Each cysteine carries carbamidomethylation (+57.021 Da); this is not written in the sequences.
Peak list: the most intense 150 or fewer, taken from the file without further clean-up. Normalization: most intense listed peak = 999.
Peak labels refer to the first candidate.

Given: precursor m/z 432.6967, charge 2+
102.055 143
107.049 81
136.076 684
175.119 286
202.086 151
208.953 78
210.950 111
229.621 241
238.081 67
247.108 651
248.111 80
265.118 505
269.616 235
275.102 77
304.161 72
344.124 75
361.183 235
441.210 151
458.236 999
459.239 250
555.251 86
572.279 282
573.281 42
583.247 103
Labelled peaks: 102.06 = a1, 136.08 = imm. Y, 175.12 = y1, 229.62 = y4²⁺, 265.12 = a2, 275.10 = b2-H2O, 304.16 = y2, 361.18 = y3, 441.21 = y4-NH3, 458.24 = y4, 459.24 = y4+i, 555.25 = y5-NH3, 572.28 = y5, 573.28 = y5+i
Candidate: EYNPGER
Assignment confidence: 99%
Alternative assignments: -
Error: +1.7 ppm | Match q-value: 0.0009 | Taxon: Equus caballus | Residues the ladder does not order: E1-Y2

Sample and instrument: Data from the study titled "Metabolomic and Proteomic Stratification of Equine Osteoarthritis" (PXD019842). Sample species: Equus caballus. Recorded for this sample: material: synovial fluid; extract: ProteoMiner depleted. Proteolysis: trypsin. Mass spectrometer used: Q Exactive.